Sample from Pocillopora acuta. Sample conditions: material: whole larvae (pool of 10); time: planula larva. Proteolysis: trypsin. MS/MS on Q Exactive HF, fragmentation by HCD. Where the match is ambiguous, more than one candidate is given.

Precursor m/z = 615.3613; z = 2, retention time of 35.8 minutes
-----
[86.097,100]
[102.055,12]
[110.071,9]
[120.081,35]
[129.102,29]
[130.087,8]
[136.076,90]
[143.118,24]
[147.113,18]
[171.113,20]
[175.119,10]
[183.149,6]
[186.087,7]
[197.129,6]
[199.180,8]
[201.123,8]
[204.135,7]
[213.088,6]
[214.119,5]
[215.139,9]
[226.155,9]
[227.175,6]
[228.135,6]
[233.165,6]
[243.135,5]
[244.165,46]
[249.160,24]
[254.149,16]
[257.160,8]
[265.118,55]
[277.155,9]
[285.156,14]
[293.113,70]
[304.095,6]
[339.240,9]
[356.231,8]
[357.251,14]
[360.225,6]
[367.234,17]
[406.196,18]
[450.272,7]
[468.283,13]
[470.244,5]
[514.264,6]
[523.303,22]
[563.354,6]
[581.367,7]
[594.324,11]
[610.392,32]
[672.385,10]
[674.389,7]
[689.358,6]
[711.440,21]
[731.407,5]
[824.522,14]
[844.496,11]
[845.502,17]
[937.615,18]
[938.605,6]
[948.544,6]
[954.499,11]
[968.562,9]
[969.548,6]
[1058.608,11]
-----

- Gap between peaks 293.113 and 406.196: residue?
  The residue matching the gap of 113.083 is leucine or isoleucine (L/I), residue mass 113.084.

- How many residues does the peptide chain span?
  It contains 11 residues.

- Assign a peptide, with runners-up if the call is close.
  #1 YELLTPGVIPK	0.99

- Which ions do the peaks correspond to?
  imm. L/I (86.097) | imm. E (102.055) | y1-H2O (129.102) | y1-NH3 (130.087) | imm. Y (136.076) | y1 (147.113) | internal LT-H2O (197.129) | internal LL-CO (199.180) | internal LT (215.139) | y2-H2O (226.155) | internal LL (227.175) | internal EL (243.135) | y2 (244.165) | internal PGV (254.149) | a2 (265.118) | b2 (293.113) | y3-H2O (339.240) | y3 (357.251) | internal PGVI (367.234) | b3 (406.196) | y6 (610.392) | y7 (711.440) | y8 (824.522) | y9 (937.615)

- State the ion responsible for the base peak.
  You are looking at imm. L/I at m/z 86.097, which corresponds to the immonium ion of leucine or isoleucine.

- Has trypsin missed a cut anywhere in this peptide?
  No missed sites.

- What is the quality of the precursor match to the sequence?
  Theoretical m/z 615.3606; mass error +1.1 ppm.

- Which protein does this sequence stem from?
  Myosin motor domain-containing protein (pdam_00005731, A0A3M6UZZ8, Pocillopora damicornis), residues 732 to 742; number of other genes with the same peptide: 1.